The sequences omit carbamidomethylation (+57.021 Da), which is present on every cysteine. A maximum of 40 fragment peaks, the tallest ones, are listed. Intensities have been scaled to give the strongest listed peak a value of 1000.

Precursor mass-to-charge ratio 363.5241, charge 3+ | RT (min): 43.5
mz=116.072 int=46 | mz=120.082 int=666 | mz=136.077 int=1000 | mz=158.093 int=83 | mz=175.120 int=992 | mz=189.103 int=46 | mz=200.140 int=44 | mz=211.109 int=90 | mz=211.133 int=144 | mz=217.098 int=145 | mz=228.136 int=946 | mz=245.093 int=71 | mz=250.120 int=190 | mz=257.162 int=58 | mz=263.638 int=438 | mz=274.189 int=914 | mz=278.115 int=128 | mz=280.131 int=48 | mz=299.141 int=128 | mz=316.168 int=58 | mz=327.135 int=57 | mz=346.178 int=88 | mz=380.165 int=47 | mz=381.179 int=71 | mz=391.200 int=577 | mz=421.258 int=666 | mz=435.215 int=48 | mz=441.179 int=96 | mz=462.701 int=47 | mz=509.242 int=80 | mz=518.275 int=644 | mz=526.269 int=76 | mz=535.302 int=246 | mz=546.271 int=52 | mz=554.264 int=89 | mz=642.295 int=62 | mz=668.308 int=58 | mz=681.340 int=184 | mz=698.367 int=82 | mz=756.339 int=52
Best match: INYYNFVR [confident, 99%]
Elemental formula: C52H73N13O13 | Species: Homo sapiens | Observed mass: 1087.550 Da
Labelled peaks: 120.082 (immonium F); 136.077 (immonium Y); 158.093 (y1-NH3); 175.120 (y1); 200.140 (a2); 211.109 (b2-NH3); 211.133 (y3 2+); 228.136 (b2); 250.120 (internal NY-CO); 257.162 (y2-NH3); 274.189 (y2); 278.115 (internal NY); 299.141 (internal YY-CO); 327.135 (internal YY); 391.200 (b3); 421.258 (y3); 441.179 (internal NYY); 518.275 (y4-NH3); 526.269 (a4); 535.302 (y4); 554.264 (b4); 668.308 (b5); 681.340 (y5-NH3); 698.367 (y5)

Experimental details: Species sampled: Homo sapiens. For digestion, trypsin was used. Fragmentation method: HCD.